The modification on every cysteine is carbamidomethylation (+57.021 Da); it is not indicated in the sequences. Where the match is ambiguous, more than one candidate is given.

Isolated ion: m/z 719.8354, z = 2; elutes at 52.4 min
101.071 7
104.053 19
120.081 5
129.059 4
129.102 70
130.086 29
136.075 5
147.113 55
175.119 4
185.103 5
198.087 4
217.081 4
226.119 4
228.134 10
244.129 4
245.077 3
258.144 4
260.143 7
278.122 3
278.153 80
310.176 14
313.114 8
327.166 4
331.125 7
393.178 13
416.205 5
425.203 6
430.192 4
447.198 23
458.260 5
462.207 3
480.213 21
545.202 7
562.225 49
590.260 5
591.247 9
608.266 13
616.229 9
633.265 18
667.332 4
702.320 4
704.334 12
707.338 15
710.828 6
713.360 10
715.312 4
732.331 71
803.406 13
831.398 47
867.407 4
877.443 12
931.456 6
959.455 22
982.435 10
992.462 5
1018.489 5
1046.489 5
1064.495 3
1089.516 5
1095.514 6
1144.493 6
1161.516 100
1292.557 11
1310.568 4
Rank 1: (+27.99)-RFDDAVVQSDMK (90%)
Mods: formylation on the N-terminus | Elemental formula: C60H95N17O22S | Theoretical neutral mass: 1437.6558 Da | Mass error: +0.3 ppm | Bond coverage: 10 of 11 | Protein: Heat shock cognate 71 kDa protein (HSPA8, P11142) | Measured neutral mass: 1437.656 Da | Order taken from the database: F2-D3
Explained peaks:
101.071 7 immonium Q
104.053 19 immonium M
120.081 5 immonium F
129.059 4 none
129.102 70 y1-H2O
130.086 29 y1-NH3
136.075 5 none
147.113 55 y1
175.119 4 none
185.103 5 b1
198.087 4 none
217.081 4 none
226.119 4 none
228.134 10 internal VQ
244.129 4 none
245.077 3 none
258.144 4 none
260.143 7 y2-H2O
278.122 3 none
278.153 80 y2
310.176 14 none
313.114 8 internal QSD-H2O
327.166 4 none
331.125 7 internal QSD
393.178 13 y3
416.205 5 b7(2+)
425.203 6 none
430.192 4 internal VQSD
447.198 23 b3
458.260 5 none
462.207 3 none
480.213 21 y4
545.202 7 b4-NH3
562.225 49 b4
590.260 5 y5-H2O
591.247 9 y5-NH3
608.266 13 y5
616.229 9 none
633.265 18 b5
667.332 4 none
702.320 4 none
704.334 12 a6
707.338 15 y6
710.828 6 prec-H2O(2+)
713.360 10 none
715.312 4 none
732.331 71 b6
803.406 13 a7
831.398 47 b7
867.407 4 none
877.443 12 y8
931.456 6 a8
959.455 22 b8
982.435 10 none
992.462 5 y9
1018.489 5 a9
1046.489 5 b9
1064.495 3 none
1089.516 5 none
1095.514 6 none
1144.493 6 b10-NH3
1161.516 100 b10
1292.557 11 b11
1310.568 4 none

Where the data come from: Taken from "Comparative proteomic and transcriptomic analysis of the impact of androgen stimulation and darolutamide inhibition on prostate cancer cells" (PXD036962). The sample comes from Homo sapiens. Sample conditions: strain: VCaP; material: prostate cancer cell line. Protein digestion was performed with trypsin. Run on Q Exactive Plus, fragmented with HCD.